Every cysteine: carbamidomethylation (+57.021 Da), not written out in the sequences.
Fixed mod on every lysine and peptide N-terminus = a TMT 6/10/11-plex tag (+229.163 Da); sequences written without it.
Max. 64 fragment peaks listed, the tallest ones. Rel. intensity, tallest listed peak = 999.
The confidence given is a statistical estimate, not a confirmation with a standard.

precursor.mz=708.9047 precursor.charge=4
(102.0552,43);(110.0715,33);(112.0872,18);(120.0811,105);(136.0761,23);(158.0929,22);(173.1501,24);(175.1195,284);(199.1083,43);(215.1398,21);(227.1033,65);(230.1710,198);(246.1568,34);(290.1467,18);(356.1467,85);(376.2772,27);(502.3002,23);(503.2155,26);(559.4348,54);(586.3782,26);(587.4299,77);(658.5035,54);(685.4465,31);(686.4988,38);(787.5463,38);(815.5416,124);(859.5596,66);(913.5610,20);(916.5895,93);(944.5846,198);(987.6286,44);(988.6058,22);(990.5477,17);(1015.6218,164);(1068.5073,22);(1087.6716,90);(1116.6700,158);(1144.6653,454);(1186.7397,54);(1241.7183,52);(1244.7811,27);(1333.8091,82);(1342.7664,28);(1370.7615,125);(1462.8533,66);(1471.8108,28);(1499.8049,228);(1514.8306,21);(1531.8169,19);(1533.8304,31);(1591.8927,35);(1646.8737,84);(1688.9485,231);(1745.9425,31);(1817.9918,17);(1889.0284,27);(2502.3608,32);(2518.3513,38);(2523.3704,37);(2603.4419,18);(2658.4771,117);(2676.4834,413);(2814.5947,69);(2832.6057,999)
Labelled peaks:
| m/z | ion |
|---|---|
| 175.1195 | y1 +R |
| 290.1467 | y2 +D |
| 502.3002 | y4 +VL |
| 859.5596 | y5 +K |
| 988.6058 | y6 +E |
| 1087.6716 | y7 +V |
| 1186.7397 | y8 +V |
| 1333.8091 | y9 +F |
| 1462.8533 | y10 +E |
| 1591.8927 | y11 +E |
| 1688.9485 | y12 +P |
| 1817.9918 | y13 +E |
| 1889.0284 | y14 +A |
| 587.4299 | b1 +K |
| 686.4988 | b2 +V |
| 815.5416 | b3 +E |
| 944.5846 | b4 +E |
| 1015.6218 | b5 +A |
| 1144.6653 | b6 +E |
| 1241.7183 | b7 +P |
| 1370.7615 | b8 +E |
| 1499.8049 | b9 +E |
| 1646.8737 | b10 +F |
| 1745.9425 | b11 +V |
| 2658.4771 | b17 |
| 158.0929 | y1-NH3 |
| 559.4348 | a1 |
| 658.5035 | a2 |
| 787.5463 | a3 |
| 916.5895 | a4 |
| 987.6286 | a5 |
| 1116.6700 | a6 |
| 1342.7664 | a8 |
| 1471.8108 | a9 |
| 2832.6057 | prec |
| 199.1083 | EP-CO internal |
| 227.1033 | EP internal |
| 356.1467 | EPE internal |
| 503.2155 | PEEF internal |
| 586.3782 | VEK internal |
| 685.4465 | VVEK internal |
| 102.0552 | immonium E |
| 112.0872 | immonium R-NH3 |
| 120.0811 | immonium F |
| 230.1710 | whole tag |
ID: KVEEAEPEEFVVEKVLDR
Probability correct: 99%
Mods: only the fixed ones | Chemical formula: C119[13C]12H213N26[15N]3O39 | Monoisotopic mass: 2831.5889 Da | Error: +0.3 ppm | Explained intensity: 84% | Cleavages seen: 16 of 17 | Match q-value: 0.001 | From protein: Chromobox protein homolog 3 (CBX3, Q13185) | Position in protein: 21-38 | Protein's organism: Homo sapiens | Observed mass: 2831.590 Da | Order taken from the database: V15-L16

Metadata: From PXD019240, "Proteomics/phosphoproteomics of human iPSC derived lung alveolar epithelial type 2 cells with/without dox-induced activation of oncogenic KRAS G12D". Taxonomy: Homo sapiens. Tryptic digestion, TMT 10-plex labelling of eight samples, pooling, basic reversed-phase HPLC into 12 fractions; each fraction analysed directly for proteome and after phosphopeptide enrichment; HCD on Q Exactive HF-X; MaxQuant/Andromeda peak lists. The sample: strain: iPSC line with NKX2-1 GFP and SFTPC tdTomato reporters; material: iPSC-derived alveolar epithelial type 2 cells; genotype: doxycycline-inducible KRAS G12D in AAVS1; extract: whole proteome; tmt mix: doxycycline vs vehicle. The proteins underwent trypsin digestion. Measured on Q Exactive HF-X. The software merged each recognised isotope cluster into one peak at charge 1.